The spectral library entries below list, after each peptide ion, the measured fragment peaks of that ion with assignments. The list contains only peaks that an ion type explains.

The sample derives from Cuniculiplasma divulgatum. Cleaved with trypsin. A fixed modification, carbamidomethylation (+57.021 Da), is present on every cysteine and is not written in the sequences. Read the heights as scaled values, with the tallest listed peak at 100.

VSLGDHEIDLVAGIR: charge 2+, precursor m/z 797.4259
345.223 <9> (y3)
416.259 <37> (y4)
515.324 <17> (y5)
628.414 <8> (y6)
647.840 <14> (y12(2+))
704.380 <45> (y13(2+))
743.443 <12> (y7)
856.536 <14> (y8)
966.454 <11> (b9)
985.572 <10> (y9)
1079.541 <9> (b10)
1494.793 <100> (y14)
Reliability: 90%